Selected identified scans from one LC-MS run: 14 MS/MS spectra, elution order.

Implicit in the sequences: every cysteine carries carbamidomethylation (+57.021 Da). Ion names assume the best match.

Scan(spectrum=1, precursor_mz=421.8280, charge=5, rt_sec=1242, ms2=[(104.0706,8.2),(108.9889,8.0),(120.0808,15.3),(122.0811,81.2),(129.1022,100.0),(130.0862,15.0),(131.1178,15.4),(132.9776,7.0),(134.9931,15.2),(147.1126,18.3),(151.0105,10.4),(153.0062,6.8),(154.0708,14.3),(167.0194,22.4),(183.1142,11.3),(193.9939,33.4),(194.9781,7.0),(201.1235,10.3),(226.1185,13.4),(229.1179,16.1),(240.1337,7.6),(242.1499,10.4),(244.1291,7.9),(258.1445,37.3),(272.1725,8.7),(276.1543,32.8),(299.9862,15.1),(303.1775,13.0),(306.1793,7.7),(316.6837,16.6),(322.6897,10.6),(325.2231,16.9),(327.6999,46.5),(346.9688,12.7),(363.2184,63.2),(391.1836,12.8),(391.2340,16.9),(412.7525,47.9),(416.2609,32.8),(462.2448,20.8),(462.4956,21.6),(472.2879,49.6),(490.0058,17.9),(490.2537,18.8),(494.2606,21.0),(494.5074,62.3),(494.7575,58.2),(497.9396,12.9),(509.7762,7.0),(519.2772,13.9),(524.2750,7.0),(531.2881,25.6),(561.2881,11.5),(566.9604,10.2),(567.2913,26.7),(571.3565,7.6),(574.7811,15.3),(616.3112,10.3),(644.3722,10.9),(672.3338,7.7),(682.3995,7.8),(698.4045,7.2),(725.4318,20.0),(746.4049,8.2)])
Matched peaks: y1 147.1126, y2 276.1543, y3 391.1836, y4 519.2772, y5^2 316.6837, y8^2 509.7762, y12^2 746.4049, y12^3 497.9396, b2 242.1499, y1-H2O 129.1022, y1-NH3 130.0862, y2-H2O 258.1445, imm. F 120.0808
Leading candidate: LQEDKPTFKKEEIKDEK
Probability: 99%

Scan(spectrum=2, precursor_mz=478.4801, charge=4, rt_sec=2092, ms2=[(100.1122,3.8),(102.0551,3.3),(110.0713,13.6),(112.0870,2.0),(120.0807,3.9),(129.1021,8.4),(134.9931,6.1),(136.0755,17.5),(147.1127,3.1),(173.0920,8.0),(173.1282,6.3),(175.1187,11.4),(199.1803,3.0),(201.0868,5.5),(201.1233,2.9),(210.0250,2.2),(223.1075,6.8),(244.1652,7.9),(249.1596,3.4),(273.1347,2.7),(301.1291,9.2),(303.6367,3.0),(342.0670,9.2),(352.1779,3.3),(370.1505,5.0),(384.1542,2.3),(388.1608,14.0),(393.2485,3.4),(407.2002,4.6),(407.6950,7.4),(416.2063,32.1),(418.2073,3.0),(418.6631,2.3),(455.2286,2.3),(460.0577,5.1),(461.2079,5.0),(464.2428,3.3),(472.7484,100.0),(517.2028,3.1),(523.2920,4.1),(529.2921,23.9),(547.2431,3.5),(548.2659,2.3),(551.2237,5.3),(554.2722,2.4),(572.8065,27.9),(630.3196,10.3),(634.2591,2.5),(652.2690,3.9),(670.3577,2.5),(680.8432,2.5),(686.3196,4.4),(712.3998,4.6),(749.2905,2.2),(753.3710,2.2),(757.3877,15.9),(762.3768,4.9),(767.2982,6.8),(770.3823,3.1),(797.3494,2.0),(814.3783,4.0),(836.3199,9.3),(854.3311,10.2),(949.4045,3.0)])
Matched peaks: y1 175.1187, y3 418.2073, y4 547.2431, y5^2 352.1779, y6^2 416.2063, y7^2 472.7484, y8^2 529.2921, y9^2 572.8065, y10^2 630.3196, y11^2 680.8432, y12^2 762.3768, y13^3 554.2722, b3 388.1608, b4 551.2237, b5 652.2690, b6 767.2982, b6^2 384.1542, b7 854.3311, y5-NH3 686.3196, y6-NH3 814.3783, y6-H2O^2 407.2002, y6-NH3^2 407.6950, y12-H2O^2 753.3710, b3-H2O 370.1505, b5-H2O 634.2591, b6-H2O 749.2905, b7-H2O 836.3199, b7-H2O^2 418.6631, b8-H2O 949.4045, a2 223.1075, int(SL-CO) 173.1282, int(SL) 201.1233, int(YH-CO) 273.1347, int(YH) 301.1291, int(HYTD) 517.2028, imm. E 102.0551, imm. H 110.0713, imm. R-NH3 112.0870, imm. Y 136.0755
Leading candidate: SYHYTDSLLQRENER
Probability: 99%

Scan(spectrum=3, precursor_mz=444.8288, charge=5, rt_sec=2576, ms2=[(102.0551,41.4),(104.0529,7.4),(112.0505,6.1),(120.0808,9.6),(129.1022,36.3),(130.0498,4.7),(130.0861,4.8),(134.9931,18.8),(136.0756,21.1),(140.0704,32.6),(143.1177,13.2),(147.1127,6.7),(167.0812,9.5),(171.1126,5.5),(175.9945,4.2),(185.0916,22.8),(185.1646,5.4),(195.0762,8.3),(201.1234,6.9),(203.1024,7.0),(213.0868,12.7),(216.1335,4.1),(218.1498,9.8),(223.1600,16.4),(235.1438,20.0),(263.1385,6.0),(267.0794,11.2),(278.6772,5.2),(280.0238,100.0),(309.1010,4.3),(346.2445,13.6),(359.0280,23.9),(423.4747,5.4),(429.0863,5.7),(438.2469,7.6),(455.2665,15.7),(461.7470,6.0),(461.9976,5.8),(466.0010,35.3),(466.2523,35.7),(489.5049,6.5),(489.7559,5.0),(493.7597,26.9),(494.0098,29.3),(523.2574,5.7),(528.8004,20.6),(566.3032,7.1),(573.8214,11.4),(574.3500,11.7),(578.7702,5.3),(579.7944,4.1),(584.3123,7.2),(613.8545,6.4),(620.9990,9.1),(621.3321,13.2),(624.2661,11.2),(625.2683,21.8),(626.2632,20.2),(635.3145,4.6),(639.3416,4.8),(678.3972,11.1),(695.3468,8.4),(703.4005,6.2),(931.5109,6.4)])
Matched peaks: y1 147.1127, y2 218.1498, y3 346.2445, y4^2 223.1600, y5 574.3500, y6 703.4005, y8 931.5109, y10^2 573.8214, y11^2 639.3416, y16^3 620.9990, y1-H2O 129.1022, y1-NH3 130.0861, y2-NH3 201.1234, y5-H2O^2 278.6772, y12-NH3^2 695.3468, b2-H2O 213.0868, a1 102.0551, a2 203.1024, imm. M 104.0529, y16^3 M+1 621.3321
Leading candidate: ETEGLRQEMSKDLEEVKAK
Probability: 99%

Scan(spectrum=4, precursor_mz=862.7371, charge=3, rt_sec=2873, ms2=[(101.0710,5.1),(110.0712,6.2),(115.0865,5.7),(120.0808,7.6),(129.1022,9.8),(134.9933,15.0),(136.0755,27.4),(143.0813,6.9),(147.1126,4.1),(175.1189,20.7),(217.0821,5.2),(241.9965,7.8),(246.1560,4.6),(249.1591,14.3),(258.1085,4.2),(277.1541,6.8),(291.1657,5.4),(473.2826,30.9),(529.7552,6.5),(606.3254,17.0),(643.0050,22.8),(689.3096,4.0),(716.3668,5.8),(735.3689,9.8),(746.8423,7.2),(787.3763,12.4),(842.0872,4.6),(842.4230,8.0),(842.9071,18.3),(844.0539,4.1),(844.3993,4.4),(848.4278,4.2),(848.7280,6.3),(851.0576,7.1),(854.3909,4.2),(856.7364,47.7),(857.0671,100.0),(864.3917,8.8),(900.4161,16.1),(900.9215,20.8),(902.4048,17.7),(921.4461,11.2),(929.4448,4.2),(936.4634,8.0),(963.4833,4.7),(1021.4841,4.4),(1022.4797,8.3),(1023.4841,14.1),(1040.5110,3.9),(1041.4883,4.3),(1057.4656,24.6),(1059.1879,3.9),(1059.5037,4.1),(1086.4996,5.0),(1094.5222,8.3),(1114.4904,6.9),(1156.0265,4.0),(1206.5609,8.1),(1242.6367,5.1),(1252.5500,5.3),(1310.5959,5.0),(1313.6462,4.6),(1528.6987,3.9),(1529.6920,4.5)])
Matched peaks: y1 175.1189, y2 246.1560, y4 473.2826, y6 716.3668, y9 1023.4841, y10 1094.5222, y12 1310.5959, y14 1528.6987, y15^2 842.9071, y16^2 900.4161, y18^2 1021.4841, b6 787.3763, b7 902.4048, b8^2 529.7552, b12^2 746.8423, b15^2 854.3909, b18^2 1057.4656, b19^2 1114.4904, a1 101.0710, prec-H2O^3 856.7364, prec-NH3^3 857.0671, int(SE) 217.0821, imm. F 120.0808, imm. Y 136.0755, y16^2 M+1 900.9215, y14 M+1 1529.6920
Leading candidate: QMRELEDRFASEASGYQDNIAR
Probability: 99%

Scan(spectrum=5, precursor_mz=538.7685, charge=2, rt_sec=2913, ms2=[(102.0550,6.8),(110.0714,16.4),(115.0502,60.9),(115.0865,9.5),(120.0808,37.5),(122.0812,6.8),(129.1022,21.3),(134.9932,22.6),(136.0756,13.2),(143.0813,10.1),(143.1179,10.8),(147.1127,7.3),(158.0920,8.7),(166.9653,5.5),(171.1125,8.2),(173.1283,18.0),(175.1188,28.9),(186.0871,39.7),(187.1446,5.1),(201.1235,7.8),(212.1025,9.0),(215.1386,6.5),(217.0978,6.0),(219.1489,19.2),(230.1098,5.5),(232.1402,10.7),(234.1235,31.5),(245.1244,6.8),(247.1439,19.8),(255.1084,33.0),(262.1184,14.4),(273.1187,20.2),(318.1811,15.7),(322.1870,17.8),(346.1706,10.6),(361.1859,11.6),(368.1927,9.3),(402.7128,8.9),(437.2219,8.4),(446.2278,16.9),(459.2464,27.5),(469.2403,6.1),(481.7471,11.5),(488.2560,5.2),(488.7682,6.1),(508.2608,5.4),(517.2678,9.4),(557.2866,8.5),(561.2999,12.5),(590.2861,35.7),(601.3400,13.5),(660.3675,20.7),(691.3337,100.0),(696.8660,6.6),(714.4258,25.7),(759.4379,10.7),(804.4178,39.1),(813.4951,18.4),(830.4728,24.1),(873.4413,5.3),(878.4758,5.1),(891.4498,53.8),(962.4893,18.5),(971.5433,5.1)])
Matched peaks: y1 175.1188, y2 322.1870, y3 459.2464, y4 590.2861, y5 691.3337, y5^2 346.1706, y6 804.4178, y6^2 402.7128, y7 891.4498, y7^2 446.2278, y8 962.4893, y8^2 481.7471, b1 115.0502, b2 186.0871, b3 273.1187, y7-H2O 873.4413, y7-H2O^2 437.2219, b3-H2O 255.1084, b4-H2O 368.1927, b5-H2O 469.2403, a2 158.0920, a3 245.1244, int(SL-CO) 173.1283, int(LT-CO) 187.1446, int(SL) 201.1235, int(LT) 215.1386, imm. H 110.0714, imm. F 120.0808
Leading candidate: [Carbamyl]-AASLTMHFR
Probability: 99%

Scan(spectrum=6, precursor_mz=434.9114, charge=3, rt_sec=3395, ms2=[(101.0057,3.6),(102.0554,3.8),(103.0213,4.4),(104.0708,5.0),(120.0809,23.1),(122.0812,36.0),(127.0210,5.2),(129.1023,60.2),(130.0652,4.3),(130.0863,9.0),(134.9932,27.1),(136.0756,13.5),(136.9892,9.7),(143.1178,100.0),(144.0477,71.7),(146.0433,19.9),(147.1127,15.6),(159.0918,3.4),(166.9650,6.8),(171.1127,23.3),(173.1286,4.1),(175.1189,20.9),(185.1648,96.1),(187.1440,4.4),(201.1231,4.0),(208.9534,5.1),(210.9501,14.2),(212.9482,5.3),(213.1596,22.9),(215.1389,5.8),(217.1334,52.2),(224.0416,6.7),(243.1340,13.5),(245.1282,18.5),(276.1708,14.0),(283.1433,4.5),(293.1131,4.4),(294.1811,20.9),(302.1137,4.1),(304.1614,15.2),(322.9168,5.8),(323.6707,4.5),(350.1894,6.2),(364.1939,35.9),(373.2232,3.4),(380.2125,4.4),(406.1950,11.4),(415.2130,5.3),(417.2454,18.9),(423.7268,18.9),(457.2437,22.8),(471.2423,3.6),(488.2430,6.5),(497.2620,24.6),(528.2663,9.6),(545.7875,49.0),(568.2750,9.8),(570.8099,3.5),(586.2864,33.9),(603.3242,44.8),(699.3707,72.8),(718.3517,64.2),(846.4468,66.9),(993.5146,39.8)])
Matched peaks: y1 175.1189, y2 304.1614, y3 417.2454, y4 603.3242, y5 718.3517, y6 846.4468, y6^2 423.7268, y7 993.5146, y7^2 497.2620, y8^2 545.7875, y8^3 364.1939, b2 213.1596, y6-NH3^2 415.2130, a2 185.1648, int(PFK) 373.2232, imm. E 102.0554, imm. F 120.0809, imm. W 159.0918
Leading candidate: VLPFKDWIER
Probability: 99%

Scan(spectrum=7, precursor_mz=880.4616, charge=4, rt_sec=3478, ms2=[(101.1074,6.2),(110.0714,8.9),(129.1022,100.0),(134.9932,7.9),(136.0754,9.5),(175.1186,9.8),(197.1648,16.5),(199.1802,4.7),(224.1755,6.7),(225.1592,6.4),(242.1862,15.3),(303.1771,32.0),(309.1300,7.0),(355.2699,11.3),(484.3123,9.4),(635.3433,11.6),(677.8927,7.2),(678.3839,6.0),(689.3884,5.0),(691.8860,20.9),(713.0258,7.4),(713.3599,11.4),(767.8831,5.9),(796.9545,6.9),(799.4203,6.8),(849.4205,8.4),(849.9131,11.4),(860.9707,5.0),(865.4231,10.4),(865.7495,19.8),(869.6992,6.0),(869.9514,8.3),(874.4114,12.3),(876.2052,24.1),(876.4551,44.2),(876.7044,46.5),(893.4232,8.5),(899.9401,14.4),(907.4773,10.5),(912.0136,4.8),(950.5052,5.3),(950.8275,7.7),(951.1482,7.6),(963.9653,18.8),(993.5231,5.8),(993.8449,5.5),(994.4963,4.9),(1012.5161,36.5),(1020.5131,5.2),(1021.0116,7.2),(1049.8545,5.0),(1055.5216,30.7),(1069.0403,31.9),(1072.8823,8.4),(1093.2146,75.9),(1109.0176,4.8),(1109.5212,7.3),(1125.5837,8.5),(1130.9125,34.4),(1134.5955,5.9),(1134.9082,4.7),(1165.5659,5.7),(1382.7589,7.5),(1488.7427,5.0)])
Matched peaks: y1 175.1186, y2 303.1771, y13^2 767.8831, y14^2 849.4205, y15^2 899.9401, y16^2 963.9653, y17^2 1020.5131, y18^2 1069.0403, y18^3 713.0258, y19^2 1125.5837, y23^3 907.4773, y26^3 1012.5161, y27^3 1055.5216, y28^3 1093.2146, y29^3 1130.9125, b2 242.1862, b3 355.2699, b4 484.3123, b7 799.4203, b11^2 635.3433, b12 1382.7589, b12^2 691.8860, b14^2 796.9545, b15^2 860.9707, b28^3 1072.8823, b2-H2O 224.1755, b2-NH3 225.1592, a1 101.1074, prec-NH3^4 876.2052, imm. Y 136.0754, y18^3 M+1 713.3599, prec-NH3^4 M+1 876.4551, prec-NH3^4 M+2 876.7044, y17^2 M+1 1021.0116
Leading candidate: KLLEGEESRINLPIQTYSALNFRETSPEQR
Probability: 99%

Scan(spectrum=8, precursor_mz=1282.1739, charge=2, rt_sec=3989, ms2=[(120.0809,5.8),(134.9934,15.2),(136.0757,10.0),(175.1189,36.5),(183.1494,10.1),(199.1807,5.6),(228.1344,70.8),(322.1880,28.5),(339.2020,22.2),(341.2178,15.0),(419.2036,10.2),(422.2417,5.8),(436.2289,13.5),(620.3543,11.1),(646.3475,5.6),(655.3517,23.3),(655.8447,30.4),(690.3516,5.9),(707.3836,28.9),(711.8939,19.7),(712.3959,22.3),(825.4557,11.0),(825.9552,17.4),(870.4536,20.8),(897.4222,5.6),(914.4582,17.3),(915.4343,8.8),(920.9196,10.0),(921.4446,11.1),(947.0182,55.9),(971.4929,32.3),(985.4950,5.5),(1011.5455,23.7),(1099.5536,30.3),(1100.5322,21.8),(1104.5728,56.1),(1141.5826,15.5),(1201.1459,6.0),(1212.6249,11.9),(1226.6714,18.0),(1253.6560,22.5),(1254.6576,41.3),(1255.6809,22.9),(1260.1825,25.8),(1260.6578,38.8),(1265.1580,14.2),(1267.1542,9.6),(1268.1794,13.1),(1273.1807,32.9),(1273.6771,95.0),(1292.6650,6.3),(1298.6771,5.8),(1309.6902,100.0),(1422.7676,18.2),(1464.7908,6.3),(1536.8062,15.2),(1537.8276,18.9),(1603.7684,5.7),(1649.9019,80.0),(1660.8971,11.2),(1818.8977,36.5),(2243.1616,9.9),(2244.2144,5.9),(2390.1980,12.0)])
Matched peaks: y1 175.1189, y2 322.1880, y3 436.2289, y5 620.3543, y6 707.3836, y7 870.4536, y8 971.4929, y9 1099.5536, y10 1212.6249, y11 1309.6902, y11^2 655.3517, y12 1422.7676, y12^2 711.8939, y13 1536.8062, y14 1649.9019, y14^2 825.4557, y16^2 947.0182, y17^2 1011.5455, y19^2 1104.5728, b8 914.4582, b10 1141.5826, b11 1254.6576, b13 1464.7908, y3-NH3 419.2036, y6-NH3 690.3516, y11-NH3 1292.6650, y11-H2O^2 646.3475, b8-NH3 897.4222, a2 199.1807, a11 1226.6714, prec-H2O^2 1273.1807, prec-NH3^2 1273.6771, int(IN) 228.1344, int(PIQ) 339.2020, int(INL) 341.2178, imm. F 120.0809, imm. Y 136.0757, y12^2 M+1 712.3959, y14^2 M+1 825.9552
Leading candidate: LLEGEESRINLPIQTYSALNFR
Probability: 99%

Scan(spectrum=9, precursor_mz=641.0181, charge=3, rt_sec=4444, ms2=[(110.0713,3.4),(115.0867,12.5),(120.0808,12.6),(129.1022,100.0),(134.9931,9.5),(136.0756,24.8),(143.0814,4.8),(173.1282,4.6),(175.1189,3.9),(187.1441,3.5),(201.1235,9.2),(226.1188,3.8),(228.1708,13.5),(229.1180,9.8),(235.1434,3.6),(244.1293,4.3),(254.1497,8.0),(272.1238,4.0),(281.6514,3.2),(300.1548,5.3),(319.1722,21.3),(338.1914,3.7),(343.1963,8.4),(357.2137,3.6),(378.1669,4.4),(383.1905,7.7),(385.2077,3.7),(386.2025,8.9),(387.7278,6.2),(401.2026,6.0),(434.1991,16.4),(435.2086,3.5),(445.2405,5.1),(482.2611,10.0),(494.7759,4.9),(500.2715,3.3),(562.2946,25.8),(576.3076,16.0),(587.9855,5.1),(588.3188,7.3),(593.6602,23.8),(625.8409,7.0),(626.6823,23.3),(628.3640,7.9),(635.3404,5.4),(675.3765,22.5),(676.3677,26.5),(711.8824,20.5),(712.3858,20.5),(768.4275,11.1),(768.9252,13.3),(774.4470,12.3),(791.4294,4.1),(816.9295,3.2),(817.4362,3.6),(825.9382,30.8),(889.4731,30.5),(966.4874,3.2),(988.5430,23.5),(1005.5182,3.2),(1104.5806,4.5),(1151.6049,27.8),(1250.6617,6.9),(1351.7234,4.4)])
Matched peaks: y1 175.1189, y3 319.1722, y4 434.1991, y5 562.2946, y5^2 281.6514, y6 675.3765, y6^2 338.1914, y7 774.4470, y7^2 387.7278, y8 889.4731, y8^2 445.2405, y9 988.5430, y9^2 494.7759, y10 1151.6049, y10^2 576.3076, y11^2 625.8409, y12 1351.7234, y12^2 676.3677, y13^2 711.8824, y14^2 768.4275, y15^2 825.9382, y16^3 593.6602, b1 143.0814, b3 386.2025, y15-H2O^2 816.9295, b2-NH3 254.1497, b4-NH3 482.2611, a1 115.0867, prec-NH3^3 635.3404, int(TV-CO) 173.1282, int(TV) 201.1235, int(DL) 229.1180, int(KD) 244.1293, int(DLA) 300.1548, int(KDL) 357.2137, int(YVD) 378.1669, int(DLAT) 401.2026, imm. Y 136.0756, y13^2 M+1 712.3858, y14^2 M+1 768.9252, y15-H2O^2 M+1 817.4362
Leading candidate: [Carbamyl]-VKDLATVYVDVLKDSGR
Probability: 98%

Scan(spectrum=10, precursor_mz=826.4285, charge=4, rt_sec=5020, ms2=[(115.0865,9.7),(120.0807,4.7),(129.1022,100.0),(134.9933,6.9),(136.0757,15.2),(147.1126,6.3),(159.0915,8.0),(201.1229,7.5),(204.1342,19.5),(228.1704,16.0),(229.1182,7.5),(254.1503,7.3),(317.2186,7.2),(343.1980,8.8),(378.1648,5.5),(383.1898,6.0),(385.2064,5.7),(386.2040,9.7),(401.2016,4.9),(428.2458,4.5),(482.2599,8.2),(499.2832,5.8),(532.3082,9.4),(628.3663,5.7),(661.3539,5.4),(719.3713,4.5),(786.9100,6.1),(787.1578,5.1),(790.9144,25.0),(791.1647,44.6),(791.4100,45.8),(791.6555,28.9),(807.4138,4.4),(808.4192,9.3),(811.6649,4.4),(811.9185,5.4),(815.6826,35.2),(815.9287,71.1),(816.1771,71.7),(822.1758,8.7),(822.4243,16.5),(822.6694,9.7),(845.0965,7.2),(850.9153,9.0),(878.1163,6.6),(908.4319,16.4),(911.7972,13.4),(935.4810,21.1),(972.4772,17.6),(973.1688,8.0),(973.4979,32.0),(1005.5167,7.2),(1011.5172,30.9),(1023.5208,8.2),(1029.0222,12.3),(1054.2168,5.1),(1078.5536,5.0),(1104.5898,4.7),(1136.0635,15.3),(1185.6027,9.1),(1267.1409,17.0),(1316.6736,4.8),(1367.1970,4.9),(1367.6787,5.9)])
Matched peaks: y1 147.1126, y2 204.1342, y3 317.2186, y6 532.3082, y7 661.3539, y8 808.4192, y10 1023.5208, y15^2 807.4138, y16^2 850.9153, y17^2 908.4319, y18^2 972.4772, y19^2 1029.0222, y20^2 1078.5536, y20^3 719.3713, y21^2 1136.0635, y22^2 1185.6027, y23^2 1267.1409, y23^3 845.0965, y24^2 1316.6736, y24^3 878.1163, y25^2 1367.1970, y25^3 911.7972, y26^3 935.4810, y27^3 973.1688, y28^3 1011.5172, y29^3 1054.2168, y29^4 790.9144, b3 386.2040, b4 499.2832, y1-H2O 129.1022, y10-H2O 1005.5167, b2-NH3 254.1503, b4-NH3 482.2599, a1 115.0865, prec-NH3^4 822.1758, int(YVD) 378.1648, int(DLAT) 401.2016, imm. F 120.0807, imm. Y 136.0757, y29^4 M+1 791.1647, y29^4 M+2 791.4100, y29^4 M+3 791.6555, prec-NH3^4 M+1 822.4243, prec-NH3^4 M+2 822.6694
Leading candidate: [Carbamyl]-VKDLATVYVDVLKDSGRDYVSQFEGSALGK
Probability: 98%

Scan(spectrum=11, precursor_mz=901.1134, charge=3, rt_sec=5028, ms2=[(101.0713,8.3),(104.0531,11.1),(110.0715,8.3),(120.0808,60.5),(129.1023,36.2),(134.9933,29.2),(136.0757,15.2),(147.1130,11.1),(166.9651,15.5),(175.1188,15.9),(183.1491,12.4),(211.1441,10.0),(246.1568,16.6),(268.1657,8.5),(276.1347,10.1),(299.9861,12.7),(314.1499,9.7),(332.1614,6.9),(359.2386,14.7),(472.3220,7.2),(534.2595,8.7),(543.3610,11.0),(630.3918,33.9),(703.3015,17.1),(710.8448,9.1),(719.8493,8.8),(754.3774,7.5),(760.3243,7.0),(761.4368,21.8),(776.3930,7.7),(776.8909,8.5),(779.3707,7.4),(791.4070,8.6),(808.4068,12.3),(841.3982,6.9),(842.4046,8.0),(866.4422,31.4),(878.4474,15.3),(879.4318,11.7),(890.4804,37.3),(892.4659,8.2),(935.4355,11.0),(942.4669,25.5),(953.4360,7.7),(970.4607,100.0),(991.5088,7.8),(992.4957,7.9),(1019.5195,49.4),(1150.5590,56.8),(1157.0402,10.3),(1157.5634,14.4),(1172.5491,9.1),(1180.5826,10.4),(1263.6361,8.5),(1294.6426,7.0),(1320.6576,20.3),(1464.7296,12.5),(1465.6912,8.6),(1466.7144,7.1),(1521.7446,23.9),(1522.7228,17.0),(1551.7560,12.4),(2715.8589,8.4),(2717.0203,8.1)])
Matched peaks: y1 175.1188, y2 246.1568, y3 359.2386, y4 472.3220, y5 543.3610, y6 630.3918, y7 761.4368, y8 890.4804, y9 1019.5195, y10 1150.5590, y11 1263.6361, y12 1320.6576, y14 1464.7296, y15 1521.7446, y17^2 866.4422, b7 703.3015, b8 760.3243, b10 970.4607, b11^2 534.2595, b12 1180.5826, b14 1294.6426, b16^2 719.8493, b17 1551.7560, b17^2 776.3930, y20-NH3^2 991.5088, b10-NH3 953.4360, b16-H2O^2 710.8448, a10 942.4669, int(PL-CO) 183.1491, int(PL) 211.1441, int(GPL) 268.1657, imm. M 104.0531, b17^2 M+1 776.8909
Leading candidate: TDTGRGN[Deamidated]GPLPLGGSGLMEEMSALLAR
Probability: 99%

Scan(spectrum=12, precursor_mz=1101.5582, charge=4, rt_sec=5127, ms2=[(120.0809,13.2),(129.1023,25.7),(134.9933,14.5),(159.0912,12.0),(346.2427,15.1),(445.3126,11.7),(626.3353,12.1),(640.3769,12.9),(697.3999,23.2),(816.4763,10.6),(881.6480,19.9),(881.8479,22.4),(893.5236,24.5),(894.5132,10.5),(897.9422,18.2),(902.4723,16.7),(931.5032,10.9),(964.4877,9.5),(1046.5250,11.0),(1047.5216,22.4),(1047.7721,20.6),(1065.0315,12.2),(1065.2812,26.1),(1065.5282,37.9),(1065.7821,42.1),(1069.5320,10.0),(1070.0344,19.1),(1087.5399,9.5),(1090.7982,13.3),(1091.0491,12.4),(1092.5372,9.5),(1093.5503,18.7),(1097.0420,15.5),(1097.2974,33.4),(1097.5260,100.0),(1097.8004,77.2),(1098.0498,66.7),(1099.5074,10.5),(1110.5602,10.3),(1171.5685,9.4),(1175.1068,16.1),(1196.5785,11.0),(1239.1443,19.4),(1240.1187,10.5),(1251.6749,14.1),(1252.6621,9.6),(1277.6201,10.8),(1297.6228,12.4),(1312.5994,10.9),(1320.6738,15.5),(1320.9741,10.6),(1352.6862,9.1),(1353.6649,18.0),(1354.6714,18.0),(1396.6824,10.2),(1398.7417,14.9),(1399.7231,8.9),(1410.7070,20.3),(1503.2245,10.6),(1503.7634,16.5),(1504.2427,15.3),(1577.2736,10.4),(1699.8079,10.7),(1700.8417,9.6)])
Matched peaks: y3 346.2427, y4 445.3126, y7 816.4763, y8 931.5032, y15^2 902.4723, y19^2 1110.5602, y21^2 1239.1443, y23^2 1352.6862, y25^2 1503.2245, b5 640.3769, b6 697.3999, b8 893.5236, b11 1251.6749, b11^2 626.3353, b12 1398.7417, b18^2 1092.5372, b30^3 1196.5785, y1-H2O 129.1023, prec-H2O^4 1097.0420, prec-NH3^4 1097.2974, imm. F 120.0809, imm. W 159.0912
Leading candidate: LREQLGPVTQEFWDNLEKETEGLRQEMSKDLEEVKAK
Probability: 90%

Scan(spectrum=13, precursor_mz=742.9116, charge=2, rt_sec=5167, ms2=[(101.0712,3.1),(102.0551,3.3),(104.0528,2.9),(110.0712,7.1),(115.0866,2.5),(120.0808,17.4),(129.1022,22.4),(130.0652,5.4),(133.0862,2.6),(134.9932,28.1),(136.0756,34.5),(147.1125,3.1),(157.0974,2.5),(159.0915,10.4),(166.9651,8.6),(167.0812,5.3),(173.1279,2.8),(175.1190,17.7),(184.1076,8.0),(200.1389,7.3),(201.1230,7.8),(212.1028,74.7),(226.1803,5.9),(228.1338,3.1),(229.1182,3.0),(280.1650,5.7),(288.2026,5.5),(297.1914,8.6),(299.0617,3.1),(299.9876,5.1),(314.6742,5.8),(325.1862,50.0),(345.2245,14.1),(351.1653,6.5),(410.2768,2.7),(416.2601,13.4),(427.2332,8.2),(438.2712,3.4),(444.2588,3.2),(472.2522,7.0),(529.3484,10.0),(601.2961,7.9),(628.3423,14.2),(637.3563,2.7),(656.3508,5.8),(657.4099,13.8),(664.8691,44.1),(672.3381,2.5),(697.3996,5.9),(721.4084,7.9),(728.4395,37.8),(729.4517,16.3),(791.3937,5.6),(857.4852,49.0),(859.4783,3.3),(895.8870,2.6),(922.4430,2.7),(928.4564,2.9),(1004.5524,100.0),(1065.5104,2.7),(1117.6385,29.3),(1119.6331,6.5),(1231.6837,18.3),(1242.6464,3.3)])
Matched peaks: y1 175.1190, y2 288.2026, y3 345.2245, y4 416.2601, y5 529.3484, y6 657.4099, y7 728.4395, y8 857.4852, y9 1004.5524, y10 1117.6385, y12-H2O^2 656.3508, imm. Q 101.0712, imm. E 102.0551, imm. F 120.0808
Leading candidate: [Acetyl]-LPDIFEAQIAGLR
Probability: 99%

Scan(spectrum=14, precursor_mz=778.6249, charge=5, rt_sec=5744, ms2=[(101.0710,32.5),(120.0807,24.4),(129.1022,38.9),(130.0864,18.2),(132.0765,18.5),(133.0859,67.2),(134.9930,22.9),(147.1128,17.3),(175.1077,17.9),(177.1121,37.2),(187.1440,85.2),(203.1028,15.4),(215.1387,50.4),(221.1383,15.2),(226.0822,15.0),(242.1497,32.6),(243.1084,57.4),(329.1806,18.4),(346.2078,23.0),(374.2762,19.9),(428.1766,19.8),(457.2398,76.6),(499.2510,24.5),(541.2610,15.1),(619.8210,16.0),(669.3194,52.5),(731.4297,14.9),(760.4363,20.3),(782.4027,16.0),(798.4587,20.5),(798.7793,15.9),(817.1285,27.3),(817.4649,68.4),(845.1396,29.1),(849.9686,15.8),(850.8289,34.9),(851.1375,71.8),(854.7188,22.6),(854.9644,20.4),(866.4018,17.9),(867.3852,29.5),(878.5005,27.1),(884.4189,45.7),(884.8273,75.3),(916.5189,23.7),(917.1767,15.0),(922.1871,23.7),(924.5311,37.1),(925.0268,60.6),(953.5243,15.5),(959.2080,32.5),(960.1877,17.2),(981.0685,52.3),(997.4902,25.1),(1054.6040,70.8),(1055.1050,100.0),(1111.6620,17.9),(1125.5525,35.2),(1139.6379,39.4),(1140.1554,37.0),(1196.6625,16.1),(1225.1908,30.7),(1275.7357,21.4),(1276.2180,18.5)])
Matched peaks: y1 147.1128, y3 374.2762, y6 731.4297, y7 878.5005, y16^2 924.5311, y17^2 981.0685, y18^2 1054.6040, y22^2 1225.1908, y22^3 817.1285, y25^3 922.1871, b2 215.1387, b3 329.1806, b4 457.2398, b6 669.3194, b8 884.4189, b9 997.4902, b10 1125.5525, y1-H2O 129.1022, y1-NH3 130.0864, b8-H2O 866.4018, b8-NH3 867.3852, a2 187.1440, int(TT-CO) 175.1077, int(TT) 203.1028, int(QL) 242.1497, int(NQ) 243.1084, int(QPDS) 428.1766, int(PDSQL) 541.2610, imm. Q 101.0710, imm. F 120.0807, y22^3 M+1 817.4649, y16^2 M+1 925.0268, y18^2 M+1 1055.1050
Leading candidate: TLNQPDSQLQLTTGNGLFLSEGLKLVDKFLEDVKK
Probability: 99%

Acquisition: The sample was prepared from Homo sapiens. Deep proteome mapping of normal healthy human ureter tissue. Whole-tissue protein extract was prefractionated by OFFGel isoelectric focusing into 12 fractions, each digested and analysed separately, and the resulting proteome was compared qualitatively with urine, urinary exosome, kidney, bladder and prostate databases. Experimental condition: run type: fraction series; material: ureter tissue; clinical group: healthy; extract: whole tissue protein extract, OFFGel isoelectric focusing prefractionation, tryptic digest; method: Q Exactive, 120 min reversed-phase gradient, DDA; fraction: OFFGel fraction 4. Protease: trypsin. Peptides were fragmented with HCD.